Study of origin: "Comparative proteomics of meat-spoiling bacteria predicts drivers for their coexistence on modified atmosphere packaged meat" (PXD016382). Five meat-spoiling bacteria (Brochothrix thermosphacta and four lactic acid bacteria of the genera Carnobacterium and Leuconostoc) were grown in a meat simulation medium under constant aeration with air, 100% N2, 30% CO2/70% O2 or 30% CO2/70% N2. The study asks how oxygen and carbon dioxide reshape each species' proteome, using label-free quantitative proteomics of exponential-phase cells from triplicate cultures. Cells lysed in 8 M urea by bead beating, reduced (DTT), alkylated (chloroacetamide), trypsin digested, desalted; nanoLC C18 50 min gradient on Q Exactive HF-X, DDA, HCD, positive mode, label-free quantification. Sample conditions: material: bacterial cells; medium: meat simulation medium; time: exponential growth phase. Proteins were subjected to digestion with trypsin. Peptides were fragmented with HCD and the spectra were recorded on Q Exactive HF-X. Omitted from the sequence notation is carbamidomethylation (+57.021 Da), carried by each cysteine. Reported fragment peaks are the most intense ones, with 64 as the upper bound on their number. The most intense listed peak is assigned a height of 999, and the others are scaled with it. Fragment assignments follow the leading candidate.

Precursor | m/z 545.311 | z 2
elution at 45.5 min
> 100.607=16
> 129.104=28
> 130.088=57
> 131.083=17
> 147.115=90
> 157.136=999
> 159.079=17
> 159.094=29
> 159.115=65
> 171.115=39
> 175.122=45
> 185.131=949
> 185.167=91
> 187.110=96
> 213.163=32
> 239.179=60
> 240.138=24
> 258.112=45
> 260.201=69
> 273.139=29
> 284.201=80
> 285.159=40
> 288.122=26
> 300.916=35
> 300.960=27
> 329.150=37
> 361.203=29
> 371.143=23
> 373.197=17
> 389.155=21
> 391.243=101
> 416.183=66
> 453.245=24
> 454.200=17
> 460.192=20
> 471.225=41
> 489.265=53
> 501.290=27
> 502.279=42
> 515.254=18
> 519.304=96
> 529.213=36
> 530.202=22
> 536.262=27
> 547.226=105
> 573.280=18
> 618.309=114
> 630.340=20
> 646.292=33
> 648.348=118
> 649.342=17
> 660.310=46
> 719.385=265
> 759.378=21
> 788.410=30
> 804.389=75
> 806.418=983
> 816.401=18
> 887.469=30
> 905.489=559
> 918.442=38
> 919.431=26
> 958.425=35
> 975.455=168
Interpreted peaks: 147.12 -> y1 | 260.20 -> y2 | 391.24 -> y3 | 519.30 -> y4 | 648.35 -> y5 | 719.39 -> y6 | 806.42 -> y7 | 905.49 -> y8 | 453.25 -> y8 2+ | 185.13 -> b2 | 284.20 -> b3 | 129.10 -> y1-H2O | 130.09 -> y1-NH3 | 501.29 -> y4-H2O | 502.28 -> y4-NH3 | 630.34 -> y5-H2O | 788.41 -> y7-H2O | 157.14 -> a2 | 131.08 -> int(SA-CO) | 159.08 -> int(SA) | 159.12 -> int(VS-CO) | 185.17 -> int(LV-CO) | 187.11 -> int(VS) | 213.16 -> int(LV) | 258.11 -> int(EQ) | 288.12 -> int(SAE) | 329.15 -> int(AEQ) | 371.14 -> int(EQM-H2O) | 373.20 -> int(QML) | 389.16 -> int(EQM) | 416.18 -> int(SAEQ) | 460.19 -> int(AEQM)
Peptide: ALVSAEQMLK (prob. 99%)
PTMs: none | Elemental formula: C47H84N12O15S | Theoretical neutral mass: 1088.5900 Da | Share of listed intensity explained: 79% | Bond coverage: 8 of 9 | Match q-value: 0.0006 | Neutral mass: 1088.607 Da | Order not fixed by the main ion series: A1-L2